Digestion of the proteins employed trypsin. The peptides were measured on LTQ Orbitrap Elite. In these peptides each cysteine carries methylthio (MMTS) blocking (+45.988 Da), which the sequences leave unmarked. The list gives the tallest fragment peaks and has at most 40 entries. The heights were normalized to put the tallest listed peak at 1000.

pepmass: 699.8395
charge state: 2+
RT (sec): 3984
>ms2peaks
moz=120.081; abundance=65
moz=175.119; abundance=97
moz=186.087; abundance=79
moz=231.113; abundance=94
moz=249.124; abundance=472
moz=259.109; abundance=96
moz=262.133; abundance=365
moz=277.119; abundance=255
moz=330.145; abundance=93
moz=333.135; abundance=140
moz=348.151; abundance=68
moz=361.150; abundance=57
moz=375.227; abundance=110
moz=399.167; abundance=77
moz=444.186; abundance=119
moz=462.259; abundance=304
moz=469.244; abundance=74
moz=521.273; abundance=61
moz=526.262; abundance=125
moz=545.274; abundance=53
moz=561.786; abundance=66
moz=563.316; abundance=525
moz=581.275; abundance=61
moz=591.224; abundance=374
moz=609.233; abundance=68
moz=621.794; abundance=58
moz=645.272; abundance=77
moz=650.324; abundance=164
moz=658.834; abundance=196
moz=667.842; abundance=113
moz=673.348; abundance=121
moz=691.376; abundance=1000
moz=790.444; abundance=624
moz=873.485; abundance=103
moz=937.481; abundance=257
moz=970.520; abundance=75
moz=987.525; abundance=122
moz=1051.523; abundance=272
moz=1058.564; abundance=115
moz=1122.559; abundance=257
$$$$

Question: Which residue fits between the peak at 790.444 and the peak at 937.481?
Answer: The observed gap, 147.037, agrees with the residue mass of methionine (M) with oxidation, 147.035.

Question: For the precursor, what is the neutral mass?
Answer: Neutral mass: 1397.664 Da; formula: (m/z − 1.00728) × 2.

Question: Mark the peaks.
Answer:
y1 +R	175.119
y5	563.316
y6 +Q	691.376
y7 +V	790.444
y8 +M[Oxidation]	937.481
y8(2+)	469.244
y9 +N	1051.523
y9(2+)	526.262
y10 +A	1122.559
y10(2+)	561.786
b2 +EF	277.119
b5 +ANM[Oxidation]	609.233
y8-64	873.485
y9-64	987.525
y10-64	1058.564
b2-18	259.109
b3-18	330.145
b4-18	444.186
b5-18	591.224
a2	249.124
precursor-64(2+)	667.842
int AN	186.087
immonium F	120.081

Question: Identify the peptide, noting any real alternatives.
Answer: EFANM[Oxidation]VQTSISR
Estimated probability: 99%

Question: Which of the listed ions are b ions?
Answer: b2 and b5.

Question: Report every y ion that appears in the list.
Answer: y1, y5, y6, y7, y8, y9 and y10.

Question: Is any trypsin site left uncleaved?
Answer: Missed sites: 0.